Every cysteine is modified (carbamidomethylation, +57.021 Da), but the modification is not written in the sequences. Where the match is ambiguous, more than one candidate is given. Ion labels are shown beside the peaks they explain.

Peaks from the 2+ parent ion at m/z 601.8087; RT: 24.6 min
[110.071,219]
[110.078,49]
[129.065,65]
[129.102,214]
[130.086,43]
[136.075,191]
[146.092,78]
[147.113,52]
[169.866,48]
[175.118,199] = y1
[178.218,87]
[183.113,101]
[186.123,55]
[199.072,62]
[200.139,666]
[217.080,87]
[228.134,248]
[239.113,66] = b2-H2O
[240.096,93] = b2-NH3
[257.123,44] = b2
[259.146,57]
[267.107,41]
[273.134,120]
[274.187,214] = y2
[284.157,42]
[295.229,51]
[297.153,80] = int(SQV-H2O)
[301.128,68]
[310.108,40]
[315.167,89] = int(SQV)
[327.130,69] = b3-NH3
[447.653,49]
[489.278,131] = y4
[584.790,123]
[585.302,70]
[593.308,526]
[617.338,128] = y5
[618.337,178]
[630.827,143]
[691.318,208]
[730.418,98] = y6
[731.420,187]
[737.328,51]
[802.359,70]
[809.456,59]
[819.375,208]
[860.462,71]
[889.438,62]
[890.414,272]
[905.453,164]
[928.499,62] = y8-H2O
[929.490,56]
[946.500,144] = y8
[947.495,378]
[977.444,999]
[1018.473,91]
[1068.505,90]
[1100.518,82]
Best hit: QQSELQSQVR
Posterior probability: 99%
Also possible: none found
Matched intensity: 17%; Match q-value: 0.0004; Protein: LIM and SH3 domain protein 1 (LASP1, Q14847); Position in protein: 76-85; Species: Homo sapiens; Residues the ladder does not order: S3-E4, S7-Q8

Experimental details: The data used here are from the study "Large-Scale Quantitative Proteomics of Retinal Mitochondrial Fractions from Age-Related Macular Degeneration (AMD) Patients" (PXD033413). Taxon: Homo sapiens. Sample conditions: material: retinal pigment epithelium, organelle-enriched fraction; clinical group: no AMD (Minnesota Grading System stage 1). Digestion: trypsin. MS used: Orbitrap Fusion Lumos.